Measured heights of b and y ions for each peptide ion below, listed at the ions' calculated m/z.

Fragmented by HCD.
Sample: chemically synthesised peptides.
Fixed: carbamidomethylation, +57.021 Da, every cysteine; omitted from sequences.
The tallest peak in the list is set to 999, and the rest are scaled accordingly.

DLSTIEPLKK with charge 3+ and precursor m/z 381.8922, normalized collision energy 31
147.1128 / 350 "y1";
229.1183 / 285 "b2";
243.1759 / 143 "y4^2";
275.2078 / 203 "y2";
388.2918 / 53 "y3";
414.7631 / 134 "y7^2";
458.2791 / 999 "y8^2";
485.3446 / 802 "y4";
614.3872 / 303 "y5";
727.4713 / 507 "y6";
828.5189 / 18 "y7";
915.5510 / 2 "y8"

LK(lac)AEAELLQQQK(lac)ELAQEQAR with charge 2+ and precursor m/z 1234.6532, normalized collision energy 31
175.1190 / 354 "y1";
246.1561 / 288 "y2";
314.2074 / 703 "b2";
374.2146 / 340 "y3";
385.2445 / 454 "b3";
503.2572 / 580 "y4";
514.2871 / 514 "b4";
585.3243 / 234 "b5";
631.3158 / 691 "y5";
702.3529 / 999 "y6";
714.3668 / 568 "b6";
815.4370 / 479 "y7";
821.4314 / 24 "y13^2";
827.4384 / 528 "b13^2";
827.4509 / 528 "b7";
877.9734 / 22 "y14^2";
940.5350 / 339 "b8";
944.4796 / 520 "y8";
978.0132 / 8 "y16^2";
983.5282 / 13 "b16^2";
1042.5345 / 16 "y17^2";
1068.5935 / 116 "b9";
1078.0531 / 11 "y18^2";
1144.5957 / 364 "y9";
1196.6521 / 60 "b10";
1272.6543 / 277 "y10";
1324.7107 / 59 "b11";
1400.7129 / 432 "y11";
1524.8268 / 70 "b12";
1528.7714 / 502 "y12";
1641.8555 / 448 "y13";
1653.8694 / 20 "b13";
1754.9396 / 162 "y14";
1837.9906 / 8 "b15";
1883.9822 / 47 "y15";
1955.0193 / 18 "y16";
1966.0492 / 12 "b16"

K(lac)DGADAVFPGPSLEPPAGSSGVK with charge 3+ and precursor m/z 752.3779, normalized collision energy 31
147.1128 / 756 "y1";
246.1812 / 7 "y2";
351.6927 / 22 "y8^2";
390.2347 / 113 "y4";
400.2191 / 496 "y9^2";
444.2089 / 28 "b4";
477.2667 / 17 "y5";
534.2882 / 123 "y6";
559.2358 / 50 "b5";
605.3253 / 12 "y7";
613.3248 / 14 "y13^2";
630.2729 / 41 "b6";
690.3619 / 212 "y15^2";
702.3781 / 136 "y8";
728.8514 / 14 "b14^2";
729.3414 / 174 "b7";
799.4308 / 999 "y9";
813.4303 / 21 "y17^2";
876.4098 / 97 "b8";
906.4623 / 6 "y19^2";
928.4734 / 128 "y10";
973.4625 / 16 "b9";
1030.4840 / 55 "b10";
1041.5575 / 43 "y11";
1128.5895 / 22 "y12";
1214.5688 / 44 "b12";
1225.6423 / 43 "y13";
1282.6637 / 58 "y14";
1379.7166 / 26 "y15";
1526.7849 / 4 "y16"

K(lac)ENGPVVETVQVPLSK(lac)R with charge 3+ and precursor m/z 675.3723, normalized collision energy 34
175.1190 / 175 "y1";
330.1660 / 42 "b2";
336.7056 / 156 "y5^2";
375.2350 / 16 "y2";
398.7136 / 35 "b7^2";
444.2089 / 33 "b3";
462.2671 / 66 "y3";
463.2349 / 19 "b8^2";
501.2303 / 31 "b4";
513.7587 / 35 "b9^2";
575.3511 / 65 "y4";
598.2831 / 18 "b5";
672.4039 / 999 "y5";
697.3515 / 215 "b6";
771.4723 / 238 "y6";
796.4199 / 133 "b7";
899.5309 / 331 "y7";
925.4625 / 56 "b8";
998.5993 / 39 "y8";
1026.5103 / 31 "b9"

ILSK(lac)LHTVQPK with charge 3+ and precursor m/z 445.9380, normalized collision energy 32
147.1128 / 132 "y1";
227.1754 / 220 "b2";
244.1656 / 697 "y2";
314.2074 / 29 "b3";
355.2032 / 128 "y6^2";
372.2242 / 63 "y3";
411.7452 / 55 "y7^2";
433.2607 / 6 "b7^2";
471.2926 / 43 "y4";
511.8033 / 80 "y8^2";
514.3235 / 15 "b4";
546.8242 / 59 "b9^2";
555.3193 / 999 "y9^2";
572.3402 / 201 "y5";
611.8613 / 351 "y10^2";
709.3992 / 226 "y6";
822.4832 / 227 "y7";
964.5826 / 16 "b8";
1022.5993 / 20 "y8";
1109.6313 / 14 "y9"

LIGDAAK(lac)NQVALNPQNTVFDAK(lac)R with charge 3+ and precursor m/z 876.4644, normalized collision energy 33
175.1190 / 182 "y1";
227.1754 / 150 "b2";
284.1969 / 24 "b3";
354.6874 / 9 "y5^2";
375.2350 / 53 "y2";
399.2238 / 46 "b4";
446.2722 / 414 "y3";
470.2609 / 34 "b5";
492.2614 / 132 "b9^2";
541.2980 / 83 "b6";
541.7957 / 102 "b10^2";
561.2991 / 209 "y4";
575.7962 / 14 "y9^2";
577.3142 / 47 "b11^2";
624.3226 / 418 "y10^2";
681.3441 / 24 "y11^2";
708.3675 / 768 "y5";
741.4141 / 125 "b7";
807.4359 / 384 "y6";
855.4570 / 68 "b8";
908.4836 / 368 "y7";
943.9896 / 16 "y16^2";
983.5156 / 277 "b9";
1022.5266 / 777 "y8";
1082.5841 / 150 "b10";
1150.5851 / 154 "y9";
1153.6212 / 181 "b11";
1247.6378 / 999 "y10";
1266.7052 / 32 "b12";
1361.6808 / 211 "y11";
1380.7482 / 55 "b13";
1474.7649 / 62 "y12";
1545.8020 / 60 "y13"

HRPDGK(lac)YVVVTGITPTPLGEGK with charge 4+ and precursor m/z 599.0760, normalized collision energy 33
147.1128 / 131 "y1";
204.1343 / 102 "y2";
253.6271 / 17 "b4^2";
294.1673 / 68 "b2";
300.6712 / 111 "y6^2";
333.1768 / 78 "y3";
351.1951 / 25 "y7^2";
375.5331 / 45 "b9^3";
382.1959 / 163 "b6^2";
390.1983 / 193 "y4";
399.7214 / 150 "y8^2";
450.2453 / 95 "y9^2";
463.7276 / 417 "b7^2";
503.2824 / 76 "y5";
506.2470 / 67 "b4";
513.2618 / 954 "b8^2";
532.6229 / 98 "b14^3";
562.7960 / 999 "b9^2";
600.3351 / 915 "y6";
612.3302 / 328 "b10^2";
662.8541 / 92 "b11^2";
668.3614 / 32 "y19^3";
691.3647 / 305 "b12^2";
701.3828 / 146 "y7";
747.9068 / 74 "b13^2";
763.3846 / 95 "b6";
798.4307 / 843 "b14^2";
798.4356 / 843 "y8";
899.4833 / 186 "y9";
926.4479 / 110 "b7";
1025.5164 / 259 "b8";
1069.5887 / 30 "y11";
1124.5847 / 191 "b9";
1170.6365 / 23 "y12";
1223.6531 / 47 "b10";
1381.7223 / 71 "b12"

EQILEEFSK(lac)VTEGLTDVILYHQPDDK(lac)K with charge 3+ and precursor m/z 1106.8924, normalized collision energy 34
147.1128 / 47 "y1";
258.1085 / 999 "b2";
347.2289 / 512 "y2";
371.1925 / 374 "b3";
462.2558 / 112 "y3";
484.2766 / 84 "b4";
577.2828 / 55 "y4";
674.3356 / 755 "y5";
714.3801 / 56 "y11^2";
802.3941 / 114 "y6";
939.4531 / 342 "y7";
1022.5153 / 117 "y17^2";
1072.0496 / 68 "y18^2";
1102.5164 / 298 "y8";
1215.6005 / 359 "y9";
1215.6235 / 359 "y20^2";
1328.6844 / 201 "y10";
1427.7529 / 96 "y11";
1542.7799 / 91 "y12";
1643.8275 / 129 "y13";
1813.9331 / 89 "y15"

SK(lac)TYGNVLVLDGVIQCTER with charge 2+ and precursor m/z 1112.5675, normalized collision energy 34
175.1190 / 768 "y1";
288.1554 / 903 "b2";
304.1616 / 109 "y2";
389.2031 / 999 "b3";
405.2092 / 236 "y3";
723.3308 / 141 "b6";
822.3992 / 467 "b7";
935.4833 / 110 "b8";
962.4724 / 148 "y8";
1672.8687 / 191 "y15"

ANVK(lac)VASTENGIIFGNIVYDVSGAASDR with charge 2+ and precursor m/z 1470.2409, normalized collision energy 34
175.1190 / 999 "y1";
186.0873 / 290 "b2";
285.1557 / 397 "b3";
485.2718 / 352 "b4";
663.3057 / 462 "y7";
877.4010 / 414 "y9";
1040.4644 / 653 "y10";
1423.6812 / 426 "y14";
1570.7496 / 421 "y15"

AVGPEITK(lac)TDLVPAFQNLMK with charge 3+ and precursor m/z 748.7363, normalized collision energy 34
147.1128 / 93 "y1";
171.1128 / 48 "b2";
228.1343 / 77 "b3";
278.1533 / 53 "y2";
325.1870 / 15 "b4";
391.2374 / 38 "y3";
454.2296 / 54 "b5";
474.7522 / 346 "y8^2";
505.2803 / 76 "y4";
567.3137 / 169 "b6";
633.3389 / 82 "y5";
668.3614 / 49 "b7";
780.4073 / 271 "y6";
851.4444 / 177 "y7";
868.4775 / 64 "b8";
948.4971 / 999 "y8";
969.5251 / 20 "b9";
1047.5656 / 21 "y9";
1084.5521 / 321 "b10";
1197.6361 / 116 "b11"

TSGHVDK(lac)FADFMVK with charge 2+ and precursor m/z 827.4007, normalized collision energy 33
147.1128 / 935 "y1";
189.0870 / 62 "b2";
246.1812 / 510 "y2";
377.2217 / 290 "y3";
383.1674 / 910 "b4";
399.1931 / 99 "b7^2";
482.2358 / 515 "b5";
508.2458 / 80 "b9^2";
524.2901 / 559 "y4";
565.7593 / 379 "b10^2";
597.2627 / 326 "b6";
639.3171 / 219 "y5";
704.8501 / 242 "y11^2";
710.3542 / 256 "y6";
733.3608 / 145 "y12^2";
776.8768 / 120 "y13^2";
797.3788 / 381 "b7";
857.4226 / 291 "y7";
944.4472 / 262 "b8";
1015.4843 / 146 "b9";
1057.5387 / 263 "y8";
1130.5112 / 999 "b10";
1172.5657 / 924 "y9";
1271.6340 / 643 "y10";
1277.5797 / 603 "b11";
1408.6201 / 297 "b12";
1507.6886 / 86 "b13"